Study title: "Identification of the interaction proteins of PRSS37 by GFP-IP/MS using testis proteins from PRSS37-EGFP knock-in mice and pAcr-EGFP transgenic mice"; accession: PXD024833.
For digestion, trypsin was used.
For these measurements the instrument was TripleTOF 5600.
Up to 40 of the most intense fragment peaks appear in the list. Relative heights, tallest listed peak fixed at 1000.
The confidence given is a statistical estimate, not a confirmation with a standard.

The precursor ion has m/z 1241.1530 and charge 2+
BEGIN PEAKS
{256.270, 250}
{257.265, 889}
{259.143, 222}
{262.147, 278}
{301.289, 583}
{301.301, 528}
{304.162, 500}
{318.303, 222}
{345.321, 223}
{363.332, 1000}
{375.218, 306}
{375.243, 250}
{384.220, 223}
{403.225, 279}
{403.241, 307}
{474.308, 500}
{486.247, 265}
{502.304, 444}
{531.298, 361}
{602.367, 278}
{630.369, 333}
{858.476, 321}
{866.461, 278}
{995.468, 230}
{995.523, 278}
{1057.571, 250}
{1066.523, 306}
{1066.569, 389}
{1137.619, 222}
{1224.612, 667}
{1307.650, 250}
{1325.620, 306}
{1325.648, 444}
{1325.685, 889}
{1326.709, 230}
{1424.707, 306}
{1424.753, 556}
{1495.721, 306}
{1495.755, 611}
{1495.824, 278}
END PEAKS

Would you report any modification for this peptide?
No, none.

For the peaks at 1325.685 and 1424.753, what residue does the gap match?
Between the peaks lies a gap of 99.068, matching valine (V), for which the residue mass is 99.068.

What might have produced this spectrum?
1. GVFVVGAVEQAVTSAAETYQVLSR (0.99)

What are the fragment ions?
262.147 = y2, 304.162 = b3, 375.243 = y3, 403.241 = b4, 474.308 = y4, 502.304 = b5, 602.367 = y5, 630.369 = b7, 858.476 = b9, 866.461 = y7, 995.523 = y8, 1057.571 = b11, 1066.569 = y9, 1137.619 = y10, 1224.612 = y11, 1307.650 = y12-H2O, 1325.685 = y12, 1326.709 = b14-H2O, 1424.753 = y13, 1495.755 = y14

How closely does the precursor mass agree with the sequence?
The mass error is +0.1 ppm, as the calculated m/z is 1241.1528.

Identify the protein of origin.
Kinesin-like protein KIF15 (Kif15, Q6P9L6), residues 194 to 217.

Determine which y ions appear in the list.
y2, y3, y4, y5, y7, y8, y9, y10, y11, y12, y13 and y14.